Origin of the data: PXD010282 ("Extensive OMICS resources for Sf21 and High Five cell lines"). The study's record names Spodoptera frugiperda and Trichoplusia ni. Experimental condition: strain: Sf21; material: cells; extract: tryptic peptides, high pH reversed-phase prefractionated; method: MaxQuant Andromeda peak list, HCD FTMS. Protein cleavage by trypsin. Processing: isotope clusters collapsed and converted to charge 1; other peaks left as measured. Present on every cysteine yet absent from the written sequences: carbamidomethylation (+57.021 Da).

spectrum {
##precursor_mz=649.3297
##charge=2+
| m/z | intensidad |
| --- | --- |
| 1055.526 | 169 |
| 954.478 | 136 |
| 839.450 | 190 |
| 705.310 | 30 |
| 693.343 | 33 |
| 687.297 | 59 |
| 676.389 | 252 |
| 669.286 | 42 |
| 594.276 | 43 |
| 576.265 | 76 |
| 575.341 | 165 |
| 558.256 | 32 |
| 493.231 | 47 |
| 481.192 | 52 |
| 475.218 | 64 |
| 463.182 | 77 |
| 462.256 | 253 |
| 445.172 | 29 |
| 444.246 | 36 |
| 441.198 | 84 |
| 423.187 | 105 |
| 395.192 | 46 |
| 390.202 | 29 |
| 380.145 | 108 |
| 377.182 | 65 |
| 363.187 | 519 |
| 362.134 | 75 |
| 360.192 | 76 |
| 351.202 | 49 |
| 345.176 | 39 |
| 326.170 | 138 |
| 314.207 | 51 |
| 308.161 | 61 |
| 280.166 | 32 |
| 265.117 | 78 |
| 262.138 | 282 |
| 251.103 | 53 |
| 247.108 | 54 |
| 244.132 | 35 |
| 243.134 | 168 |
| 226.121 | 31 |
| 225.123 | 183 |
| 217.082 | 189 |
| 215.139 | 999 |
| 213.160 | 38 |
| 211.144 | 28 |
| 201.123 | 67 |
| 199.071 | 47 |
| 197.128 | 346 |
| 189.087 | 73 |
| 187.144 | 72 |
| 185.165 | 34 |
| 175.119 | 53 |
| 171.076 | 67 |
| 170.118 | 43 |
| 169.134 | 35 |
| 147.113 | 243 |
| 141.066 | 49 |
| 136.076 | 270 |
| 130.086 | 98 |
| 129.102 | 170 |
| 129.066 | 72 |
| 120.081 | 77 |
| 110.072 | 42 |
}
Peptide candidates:
1. ELTDYTLVTDK: 0.99
PTMs: none
Molecular formula: C57H92N12O22
Calculated monoisotopic mass: 1296.6449 Da
Error: -0.1 ppm
Intensity explained: 74%
Backbone bonds with an ion: 9 of 10
Order taken from the database: E1-L2
Fragment matches: 147.113 = y1 +K, 262.138 = y2 +D, 363.187 = y3 +T, 462.256 = y4 +V, 575.341 = y5 +L, 676.389 = y6 +T, 839.450 = y7 +Y, 954.478 = y8 +D, 1055.526 = y9 +T, 243.134 = b2 +EL, 129.102 = y1-H2O, 130.086 = y1-NH3, 244.132 = y2-H2O, 345.176 = y3-H2O, 444.246 = y4-H2O, 225.123 = b2-H2O, 326.170 = b3-H2O, 441.198 = b4-H2O, 705.310 = b6-H2O, 215.139 = a2, 185.165 = int(LV-CO), 189.087 = int(TD-CO), 199.071 = int(TD-H2O), 201.123 = int(VT), 213.160 = int(LV), 217.082 = int(TD), 247.108 = int(YT-H2O), 265.117 = int(YT), 314.207 = int(TLV), 362.134 = int(TDY-H2O), 380.145 = int(TDY), 481.192 = int(TDYT), 493.231 = int(LTDY), 136.076 = imm Y